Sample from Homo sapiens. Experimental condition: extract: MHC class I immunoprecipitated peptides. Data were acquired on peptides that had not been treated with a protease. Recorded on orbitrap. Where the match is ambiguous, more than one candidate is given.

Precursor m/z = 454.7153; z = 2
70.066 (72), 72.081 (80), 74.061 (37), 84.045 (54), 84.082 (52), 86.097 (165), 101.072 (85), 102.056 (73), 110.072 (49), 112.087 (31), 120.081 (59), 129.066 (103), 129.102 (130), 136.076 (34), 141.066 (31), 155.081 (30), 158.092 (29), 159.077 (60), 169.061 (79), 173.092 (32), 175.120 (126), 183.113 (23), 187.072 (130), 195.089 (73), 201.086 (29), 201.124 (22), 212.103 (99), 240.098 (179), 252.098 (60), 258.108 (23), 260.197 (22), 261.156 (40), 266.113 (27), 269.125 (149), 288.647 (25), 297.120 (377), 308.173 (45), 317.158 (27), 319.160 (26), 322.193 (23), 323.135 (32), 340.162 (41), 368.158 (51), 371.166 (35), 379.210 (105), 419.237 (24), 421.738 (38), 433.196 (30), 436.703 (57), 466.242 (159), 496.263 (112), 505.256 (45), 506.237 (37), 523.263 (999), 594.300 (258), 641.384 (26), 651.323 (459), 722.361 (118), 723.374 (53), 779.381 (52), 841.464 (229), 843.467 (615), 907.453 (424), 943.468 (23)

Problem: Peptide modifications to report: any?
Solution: Negative.

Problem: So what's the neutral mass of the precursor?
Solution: 907.416 Da; that is (m/z − 1.00728) times 2.

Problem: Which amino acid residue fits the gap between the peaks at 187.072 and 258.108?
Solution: Observed 71.036, residue mass 71.037, matched to alanine (A).

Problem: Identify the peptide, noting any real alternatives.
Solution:
* EGAGAGSGFR, secure

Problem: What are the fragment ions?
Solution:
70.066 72 unassigned
72.081 80 unassigned
74.061 37 unassigned
84.045 54 E-18 immonium
84.082 52 unassigned
86.097 165 unassigned
101.072 85 int GA-28
102.056 73 a1
110.072 49 unassigned
112.087 31 R-17 immonium
120.081 59 F immonium
129.066 103 int GA
129.102 130 unassigned
136.076 34 unassigned
141.066 31 unassigned
155.081 30 unassigned
158.092 29 y1-17
159.077 60 a2
169.061 79 b2-18
173.092 32 unassigned
175.120 126 y1
183.113 23 unassigned
187.072 130 b2
195.089 73 unassigned
201.086 29 unassigned
201.124 22 unassigned
212.103 99 unassigned
240.098 179 b3-18
252.098 60 unassigned
258.108 23 b3
260.197 22 unassigned
261.156 40 unassigned
266.113 27 unassigned
269.125 149 unassigned
288.647 25 y6-18^2+
297.120 377 b4-18
308.173 45 unassigned
317.158 27 y7-18^2+
319.160 26 unassigned
322.193 23 unassigned
323.135 32 unassigned
340.162 41 unassigned
368.158 51 b5-18
371.166 35 unassigned
379.210 105 y3
419.237 24 unassigned
421.738 38 unassigned
433.196 30 unassigned
436.703 57 unassigned
466.242 159 y4
496.263 112 unassigned
505.256 45 y5-18
506.237 37 y5-17
523.263 999 y5
594.300 258 y6
641.384 26 unassigned
651.323 459 y7
722.361 118 y8
723.374 53 unassigned
779.381 52 y9
841.464 229 unassigned
843.467 615 unassigned
907.453 424 unassigned
943.468 23 unassigned

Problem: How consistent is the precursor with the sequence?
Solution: theoretical_mz=454.7147; error=+1.4 ppm.

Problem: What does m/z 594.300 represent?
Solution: m/z 594.300 is y6: the last 6 residues (AGSGFR), charge 1+.